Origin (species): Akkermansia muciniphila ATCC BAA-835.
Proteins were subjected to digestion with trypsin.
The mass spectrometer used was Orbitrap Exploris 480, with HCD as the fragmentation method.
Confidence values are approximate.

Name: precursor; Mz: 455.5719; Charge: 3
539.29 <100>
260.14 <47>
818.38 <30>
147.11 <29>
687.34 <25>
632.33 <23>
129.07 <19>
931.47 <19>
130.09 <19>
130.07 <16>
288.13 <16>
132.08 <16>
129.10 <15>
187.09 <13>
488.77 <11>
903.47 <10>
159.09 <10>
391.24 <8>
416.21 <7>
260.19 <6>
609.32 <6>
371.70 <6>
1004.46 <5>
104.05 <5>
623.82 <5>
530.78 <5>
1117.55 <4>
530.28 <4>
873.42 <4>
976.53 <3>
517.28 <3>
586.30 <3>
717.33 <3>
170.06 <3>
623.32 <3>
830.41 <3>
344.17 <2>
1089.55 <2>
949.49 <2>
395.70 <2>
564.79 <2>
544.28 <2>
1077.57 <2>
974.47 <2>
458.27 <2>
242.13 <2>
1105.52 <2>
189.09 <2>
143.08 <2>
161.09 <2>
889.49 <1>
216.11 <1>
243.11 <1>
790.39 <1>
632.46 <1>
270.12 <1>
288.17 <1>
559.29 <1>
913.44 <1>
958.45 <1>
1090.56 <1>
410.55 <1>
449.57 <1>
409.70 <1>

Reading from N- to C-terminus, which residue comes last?
The residue is lysine (K).

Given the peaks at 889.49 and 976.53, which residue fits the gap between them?
A gap of 87.04 fits serine (S), residue mass 87.03.

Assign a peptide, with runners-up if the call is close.
TWTSLRNDMIK (very strong, 99%)

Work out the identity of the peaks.
ion	m/z
immonium M	104.05
y(1)-H2O	129.10
y(1)-NH3	130.09
y(1)	147.11
immonium W	159.09
internal-TS-CO	161.09
internal-TS	189.09
a(2)	260.14
b(2)-H2O	270.12
b(2)	288.13
y(3)	391.24
parent-H2O^3	449.57
internal-TSLR	458.27
y(8)^2	488.77
y(9)-H2O^2	530.28
y(9)-NH3^2	530.78
y(9)^2	539.29
y(10)-H2O^2	623.32
y(10)-NH3^2	623.82
y(10)^2	632.33
y(7)	889.49
b(8)	974.47
y(8)	976.53
y(9)	1077.57

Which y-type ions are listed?
y1, y3, y7, y8, y9 and y10.

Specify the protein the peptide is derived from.
Uncharacterized protein (Amuc_1230, B2URH0), residues 51 to 61.

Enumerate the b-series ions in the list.
b2 and b8.